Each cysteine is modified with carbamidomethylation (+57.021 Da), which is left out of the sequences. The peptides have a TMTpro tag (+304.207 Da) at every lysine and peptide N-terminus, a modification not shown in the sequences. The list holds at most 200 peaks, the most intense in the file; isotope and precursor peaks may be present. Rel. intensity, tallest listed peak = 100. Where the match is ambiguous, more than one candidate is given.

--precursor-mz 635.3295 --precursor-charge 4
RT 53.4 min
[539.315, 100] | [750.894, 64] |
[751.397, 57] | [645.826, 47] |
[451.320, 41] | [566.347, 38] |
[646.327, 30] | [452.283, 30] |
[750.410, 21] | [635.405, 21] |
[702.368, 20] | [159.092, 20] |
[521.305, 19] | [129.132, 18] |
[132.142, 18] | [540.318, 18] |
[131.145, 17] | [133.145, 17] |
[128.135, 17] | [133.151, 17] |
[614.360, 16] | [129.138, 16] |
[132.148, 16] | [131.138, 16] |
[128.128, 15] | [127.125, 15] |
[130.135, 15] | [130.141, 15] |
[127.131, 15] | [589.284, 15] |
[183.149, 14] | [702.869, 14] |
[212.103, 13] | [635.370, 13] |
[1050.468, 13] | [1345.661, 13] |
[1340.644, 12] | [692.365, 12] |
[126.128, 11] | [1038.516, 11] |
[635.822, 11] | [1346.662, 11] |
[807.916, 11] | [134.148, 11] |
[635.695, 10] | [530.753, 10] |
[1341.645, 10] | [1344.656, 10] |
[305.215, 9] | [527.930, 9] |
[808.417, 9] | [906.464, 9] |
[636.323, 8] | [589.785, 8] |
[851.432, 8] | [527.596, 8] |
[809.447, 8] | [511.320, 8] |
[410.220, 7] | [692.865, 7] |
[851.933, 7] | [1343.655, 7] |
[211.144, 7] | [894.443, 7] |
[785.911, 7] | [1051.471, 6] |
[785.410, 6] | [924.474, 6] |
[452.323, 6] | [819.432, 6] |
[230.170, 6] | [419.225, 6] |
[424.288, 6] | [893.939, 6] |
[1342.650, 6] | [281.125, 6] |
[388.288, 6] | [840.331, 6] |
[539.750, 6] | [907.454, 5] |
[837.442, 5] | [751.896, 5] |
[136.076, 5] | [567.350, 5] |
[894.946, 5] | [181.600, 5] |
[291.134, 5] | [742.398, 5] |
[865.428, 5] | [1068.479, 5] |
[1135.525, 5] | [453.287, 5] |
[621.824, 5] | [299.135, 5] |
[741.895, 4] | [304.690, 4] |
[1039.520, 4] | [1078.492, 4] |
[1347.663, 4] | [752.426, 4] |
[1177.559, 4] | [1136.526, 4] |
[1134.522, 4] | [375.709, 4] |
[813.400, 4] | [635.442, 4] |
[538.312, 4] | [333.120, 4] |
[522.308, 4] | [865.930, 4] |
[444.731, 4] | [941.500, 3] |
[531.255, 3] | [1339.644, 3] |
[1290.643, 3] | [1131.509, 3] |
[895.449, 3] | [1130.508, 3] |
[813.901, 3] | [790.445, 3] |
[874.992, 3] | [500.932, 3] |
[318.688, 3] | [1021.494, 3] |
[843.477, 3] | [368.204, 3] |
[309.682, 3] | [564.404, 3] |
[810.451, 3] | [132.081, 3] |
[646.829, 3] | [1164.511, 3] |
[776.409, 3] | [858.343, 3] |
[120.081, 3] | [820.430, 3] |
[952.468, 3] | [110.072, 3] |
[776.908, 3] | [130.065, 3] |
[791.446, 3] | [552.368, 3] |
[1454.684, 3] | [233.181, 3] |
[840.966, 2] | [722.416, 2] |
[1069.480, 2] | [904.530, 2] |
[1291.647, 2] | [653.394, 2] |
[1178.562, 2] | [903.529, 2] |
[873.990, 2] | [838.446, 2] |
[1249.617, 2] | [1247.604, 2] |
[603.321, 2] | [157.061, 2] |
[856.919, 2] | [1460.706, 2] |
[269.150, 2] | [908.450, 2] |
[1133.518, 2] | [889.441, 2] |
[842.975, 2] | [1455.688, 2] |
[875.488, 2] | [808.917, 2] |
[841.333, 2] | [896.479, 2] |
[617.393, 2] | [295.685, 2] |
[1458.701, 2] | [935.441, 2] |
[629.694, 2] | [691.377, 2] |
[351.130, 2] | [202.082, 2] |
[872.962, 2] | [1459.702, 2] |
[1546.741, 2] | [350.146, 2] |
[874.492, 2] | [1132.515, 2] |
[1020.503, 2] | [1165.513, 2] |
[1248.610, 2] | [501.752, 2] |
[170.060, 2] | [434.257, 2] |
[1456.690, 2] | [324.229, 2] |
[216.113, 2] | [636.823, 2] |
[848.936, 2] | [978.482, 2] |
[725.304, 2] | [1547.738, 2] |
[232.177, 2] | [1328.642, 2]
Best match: no confident match
Measured neutral mass: 2537.289 Da

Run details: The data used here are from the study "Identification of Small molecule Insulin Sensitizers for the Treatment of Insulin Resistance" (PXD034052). The biological material was derived from Mus musculus. The study develops a luminescence-based high-throughput assay for GLUT4 translocation and identifies a small-molecule insulin sensitizer that acts through Unc119 proteins, independently of PPAR. Proteomics samples were TMTpro 16-plex labelled, pooled and fractionated, so each run holds a mix of conditions. Experimental condition: multiplex: pooled TMTpro-16plex channels of mixed experimental conditions. The enzyme used for digestion was trypsin. Instrument: Orbitrap Eclipse (fragmentation by HCD).